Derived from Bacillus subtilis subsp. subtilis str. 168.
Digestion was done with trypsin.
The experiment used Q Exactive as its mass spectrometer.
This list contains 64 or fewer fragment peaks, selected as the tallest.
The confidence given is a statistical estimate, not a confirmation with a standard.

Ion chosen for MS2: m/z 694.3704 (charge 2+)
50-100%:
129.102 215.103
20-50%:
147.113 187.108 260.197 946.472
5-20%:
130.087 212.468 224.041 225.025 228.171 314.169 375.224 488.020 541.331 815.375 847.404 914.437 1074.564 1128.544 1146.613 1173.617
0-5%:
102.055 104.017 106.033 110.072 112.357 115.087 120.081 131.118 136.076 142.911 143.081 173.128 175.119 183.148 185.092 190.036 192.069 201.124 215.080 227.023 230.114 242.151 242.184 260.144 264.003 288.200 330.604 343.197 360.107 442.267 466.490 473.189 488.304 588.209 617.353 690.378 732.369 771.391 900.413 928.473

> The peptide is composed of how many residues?
Residue count: 12.

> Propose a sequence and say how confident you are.
#1 DVVKVDDELDLK (0.99)

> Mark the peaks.
imm(E) (102.055), y1-H2O (129.102), y1-NH3 (130.087), y1 (147.113), a2 (187.108), b2 (215.103), internal-VK (228.171), y2-H2O (242.184), y2 (260.197), b3 (314.169), internal-KVD (343.197), internal-DDE (360.107), y3 (375.224), b4 (442.267), internal-DDEL (473.189), y4 (488.304), b5 (541.331), y5 (617.353), y6 (732.369), b7 (771.391), y7 (847.404), b8 (900.413), y8-H2O (928.473), y8 (946.472), y9 (1074.564), b10 (1128.544), y10 (1173.617)

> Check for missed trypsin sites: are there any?
The count is 1, after K4.

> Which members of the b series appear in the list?
b2, b3, b4, b5, b7, b8 and b10.

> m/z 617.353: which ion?
mz=617.353; ion=y5; description=the last 5 residues (ELDLK), charge 1+